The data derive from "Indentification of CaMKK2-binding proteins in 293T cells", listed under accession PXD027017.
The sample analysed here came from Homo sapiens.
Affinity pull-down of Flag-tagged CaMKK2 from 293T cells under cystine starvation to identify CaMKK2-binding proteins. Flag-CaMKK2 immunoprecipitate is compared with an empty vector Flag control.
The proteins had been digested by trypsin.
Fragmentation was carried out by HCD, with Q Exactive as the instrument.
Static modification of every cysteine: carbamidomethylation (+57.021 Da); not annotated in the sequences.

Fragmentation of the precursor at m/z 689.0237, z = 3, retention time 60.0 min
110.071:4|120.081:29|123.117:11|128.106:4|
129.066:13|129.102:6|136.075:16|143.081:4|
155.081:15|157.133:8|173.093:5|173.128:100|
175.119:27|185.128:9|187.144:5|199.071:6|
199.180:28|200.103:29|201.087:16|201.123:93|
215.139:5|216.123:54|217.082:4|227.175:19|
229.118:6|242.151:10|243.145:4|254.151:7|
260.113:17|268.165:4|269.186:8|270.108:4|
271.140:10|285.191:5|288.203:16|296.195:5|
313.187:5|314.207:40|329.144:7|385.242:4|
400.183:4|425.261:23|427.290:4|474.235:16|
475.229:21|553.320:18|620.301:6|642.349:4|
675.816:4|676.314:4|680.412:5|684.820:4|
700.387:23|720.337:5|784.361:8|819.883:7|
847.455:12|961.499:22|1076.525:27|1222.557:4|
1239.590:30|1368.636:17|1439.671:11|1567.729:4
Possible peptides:
1) SLLLAGAAEYDNFFQHLR | 99%
Modifications: none
Precursor error: +3.1 ppm
Explained intensity: 77%
Backbone bonds with an ion: 15 of 17
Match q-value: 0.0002
Protein: CLIP-associating protein 1 (CLASP1, Q7Z460)
Residues: 350-367
Observed mass: 2064.049 Da
Residues the ladder does not order: S1-L2, G6-A7
Peaks accounted for: 175.119 y1 | 288.203 y2 | 425.261 y3 | 553.320 y4 | 700.387 y5 | 847.455 y6 | 961.499 y7 | 1076.525 y8 | 1239.590 y9 | 620.301 y9^2+ | 1368.636 y10 | 684.820 y10^2+ | 1439.671 y11 | 720.337 y11^2+ | 1567.729 y13 | 784.361 y13^2+ | 819.883 y14^2+ | 201.123 b2 | 314.207 b3 | 427.290 b4 | 1222.557 y9-NH3 | 675.816 y10-H2O^2+ | 296.195 b3-H2O | 173.128 a2 | 129.066 int(AG) | 143.081 int(AA) | 157.133 int(LA-CO) | 173.093 int(AE-CO) | 185.128 int(LA) | 199.180 int(LL-CO) | 200.103 int(AGA) | 201.087 int(AE) | 227.175 int(LL) | 242.151 int(LAG) | 271.140 int(AGAA) | 313.187 int(LAGA) | 329.144 int(GAAE) | 110.071 H immonium | 120.081 F immonium | 136.075 Y immonium | 676.314 y10-H2O^2+ M+1